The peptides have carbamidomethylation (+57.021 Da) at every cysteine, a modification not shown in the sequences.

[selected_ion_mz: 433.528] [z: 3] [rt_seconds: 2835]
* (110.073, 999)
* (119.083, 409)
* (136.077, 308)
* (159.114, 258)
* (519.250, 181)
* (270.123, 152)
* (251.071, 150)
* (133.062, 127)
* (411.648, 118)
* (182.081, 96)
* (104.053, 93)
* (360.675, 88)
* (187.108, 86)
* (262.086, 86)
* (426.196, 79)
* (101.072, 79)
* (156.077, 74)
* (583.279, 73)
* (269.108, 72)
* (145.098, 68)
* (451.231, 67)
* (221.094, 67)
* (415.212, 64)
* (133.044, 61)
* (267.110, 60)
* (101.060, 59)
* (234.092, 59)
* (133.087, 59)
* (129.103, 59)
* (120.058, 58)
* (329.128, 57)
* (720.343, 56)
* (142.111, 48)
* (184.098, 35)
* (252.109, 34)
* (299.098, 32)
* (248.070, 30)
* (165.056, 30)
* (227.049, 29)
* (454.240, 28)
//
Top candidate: TCSVMHEALHN (almost certain)
Modified residues: only the fixed ones; Molecular formula: C52H83N17O18S2; Bond coverage: 7 of 10; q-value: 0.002; Observed mass: 1297.562 Da; Specificity: one end was not made by the enzyme; Residues the ladder does not order: T1-C2, S3-V4, A8-L9
Assignments: 104.05: imm(M) | 110.07: imm(H) | 133.04: imm(C(cam)) | 133.06: y1 | 159.11: internal SV-CO | 187.11: internal SV | 234.09: a2 | 248.07: internal CS | 252.11: y2-H2O | 262.09: b2 | 267.11: internal HE | 269.11: internal MH | 270.12: y2 | 360.68: y6²⁺ | 426.20: y7²⁺ | 451.23: internal HEAL | 454.24: y4 | 519.25: y9²⁺ | 583.28: y5 | 720.34: y6

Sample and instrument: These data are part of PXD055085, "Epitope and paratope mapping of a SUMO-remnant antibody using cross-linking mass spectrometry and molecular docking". Origin (species): Oryctolagus sp. 'Rabbit_OD'. Antibody denatured in SDC/TCEP, alkylated with chloroacetamide, digested with various proteases (trypsin, chymotrypsin, LysC, GluC, AspN, others); antibody-peptide complexes cross-linked with DSS, DSSO or TBDSPP; nanoLC-MS/MS on Orbitrap instruments, some with FAIMS. Sample conditions: material: purified SUMO-remnant antibody; treatment: cross-linked with NQTGG peptide (DSS). Peptides were generated by digestion with chymotrypsin.